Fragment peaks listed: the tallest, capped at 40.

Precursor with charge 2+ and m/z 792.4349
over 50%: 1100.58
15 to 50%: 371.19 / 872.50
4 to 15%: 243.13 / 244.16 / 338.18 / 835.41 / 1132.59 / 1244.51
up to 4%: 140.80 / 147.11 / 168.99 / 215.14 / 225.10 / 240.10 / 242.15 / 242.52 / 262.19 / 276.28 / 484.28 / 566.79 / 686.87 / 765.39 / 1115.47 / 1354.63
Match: IEQLPMPPAATFIR (90%)
PTMs: none; Formula: C73H118N18O19S; Mass error: +0.7 ppm; Backbone bonds with an ion: 4 of 13; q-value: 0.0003; Protein match: Mediator of RNA polymerase II transcription subunit 13-like (MED13L, Q71F56); Location: 982-995; Measured neutral mass: 1582.855 Da; Order not shown by the fragments: I1-E2, P5-M6, P7-R14
Annotation: {"215.14": "a2", "242.15": "int QL", "243.13": "b2", "371.19": "b3", "484.28": "b4", "872.50": "y8", "1100.58": "y10"}

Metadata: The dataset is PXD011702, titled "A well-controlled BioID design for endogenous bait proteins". Organism of origin: Homo sapiens. Experimental condition: strain: HCT116; material: cells; treatment: doxorubicin and biotin; dose: doxorubicin 1 µM; biotin 50 µM; time: 24 h; medium: McCoy's 5A with dialyzed FBS; extract: streptavidin enrichment of biotinylated proteins. The peptides result from digestion with trypsin. The mass spectrometer was Q Exactive. Fragments with a clear isotope pattern were recalculated as singly charged ions.